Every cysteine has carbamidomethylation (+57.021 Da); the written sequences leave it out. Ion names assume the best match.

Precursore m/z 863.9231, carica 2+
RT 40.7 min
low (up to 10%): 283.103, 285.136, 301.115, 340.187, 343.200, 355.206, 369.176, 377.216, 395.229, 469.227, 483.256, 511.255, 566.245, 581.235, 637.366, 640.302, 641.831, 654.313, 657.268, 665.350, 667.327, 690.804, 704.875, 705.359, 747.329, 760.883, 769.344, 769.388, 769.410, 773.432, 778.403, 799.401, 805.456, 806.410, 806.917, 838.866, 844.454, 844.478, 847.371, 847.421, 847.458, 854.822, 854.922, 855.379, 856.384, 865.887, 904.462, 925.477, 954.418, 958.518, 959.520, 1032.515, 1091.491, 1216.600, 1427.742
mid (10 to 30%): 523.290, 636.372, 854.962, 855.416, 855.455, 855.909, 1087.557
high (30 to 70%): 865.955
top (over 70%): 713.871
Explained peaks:
* 395.23 = y3
* 523.29 = y4
* 636.37 = y5
* 773.43 = y6
* 844.48 = y7
* 958.52 = y8
* 1087.56 = y9
* 1216.60 = y10
* 665.35 = y11++
* 713.87 = y12++
* 806.41 = y14++
* 301.12 = b3
* 511.26 = b5
* 640.30 = b6
* 769.34 = b7
* 954.42 = b9
* 1091.49 = b10
* 377.22 = y3-H2O
* 704.88 = y12-H2O++
* 705.36 = y12-NH3++
* 769.39 = y13-NH3++
* 283.10 = b3-H2O
* 483.26 = a5
* 854.92 = parent-H2O++
* 855.42 = parent-NH3++
* 340.19 = internal PIE
* 469.23 = internal PIEE
* 654.31 = internal PIEENA
* 806.92 = y14++ isotope
Interpretation: DGQPIEENAHIQFTK
P(correct): 0.99
Next best: none
PTMs: none; Mass error: -0.3 ppm; Matched intensity: 59%; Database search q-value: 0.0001; Source protein: Ig-like domain-containing protein (XAT740_LOCUS44311, A0A815YAX1)

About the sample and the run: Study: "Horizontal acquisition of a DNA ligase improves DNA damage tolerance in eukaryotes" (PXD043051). Derived from Adineta vaga. Sample details: material: whole animal soluble protein extract. The protease here was trypsin. Mass spectrometer: timsTOF Pro.